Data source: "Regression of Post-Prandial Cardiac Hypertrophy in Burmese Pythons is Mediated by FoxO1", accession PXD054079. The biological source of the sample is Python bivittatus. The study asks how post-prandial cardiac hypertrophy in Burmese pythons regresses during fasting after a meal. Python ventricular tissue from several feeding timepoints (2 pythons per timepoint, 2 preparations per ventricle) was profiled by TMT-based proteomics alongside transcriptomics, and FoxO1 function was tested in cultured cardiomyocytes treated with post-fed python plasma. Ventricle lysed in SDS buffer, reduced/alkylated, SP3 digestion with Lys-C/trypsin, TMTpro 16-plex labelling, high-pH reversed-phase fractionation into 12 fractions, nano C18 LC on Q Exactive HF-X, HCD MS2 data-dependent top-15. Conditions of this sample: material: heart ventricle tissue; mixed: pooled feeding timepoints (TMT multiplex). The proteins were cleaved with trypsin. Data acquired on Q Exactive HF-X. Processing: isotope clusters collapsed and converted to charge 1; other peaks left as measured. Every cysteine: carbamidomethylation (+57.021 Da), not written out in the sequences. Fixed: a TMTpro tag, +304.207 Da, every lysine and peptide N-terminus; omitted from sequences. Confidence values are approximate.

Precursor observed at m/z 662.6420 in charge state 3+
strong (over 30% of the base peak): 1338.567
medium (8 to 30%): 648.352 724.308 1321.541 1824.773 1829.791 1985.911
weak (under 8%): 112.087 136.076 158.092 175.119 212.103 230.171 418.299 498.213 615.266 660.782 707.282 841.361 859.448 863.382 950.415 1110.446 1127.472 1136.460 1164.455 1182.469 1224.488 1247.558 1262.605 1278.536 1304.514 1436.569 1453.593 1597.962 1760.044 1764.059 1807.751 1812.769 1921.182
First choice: LDDPNCSRPECYR
How sure: 0.99
Mods: only the fixed ones | Theoretical neutral mass: 1984.9056 Da | Matched intensity: 78% | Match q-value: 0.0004 | Protein match: protein-synthesizing GTPase (LOC103060325, A0A9F2R7A1) | Protein's organism: Python bivittatus | Stretches of unproven order: P4-N5, C6-R8, P9-E10, C11-Y12
Peak identities:
m/z 112.087: imm(R-NH3)
m/z 136.076: imm(Y)
m/z 158.092: y1-NH3
m/z 175.119: y1
m/z 212.103: int(PN)
m/z 418.299: b1
m/z 498.213: y3
m/z 615.266: int(PNCSR)
m/z 648.352: b3
m/z 660.782: y10-H2O 2+
m/z 707.282: y5-NH3
m/z 724.308: y5
m/z 859.448: b5
m/z 863.382: y6-NH3
m/z 950.415: y7-NH3
m/z 1110.446: y8-NH3
m/z 1127.472: y8
m/z 1224.488: y9-NH3
m/z 1262.605: b8
m/z 1321.541: y10-NH3
m/z 1338.567: y10
m/z 1436.569: y11-NH3
m/z 1453.593: y11
m/z 1985.911: parent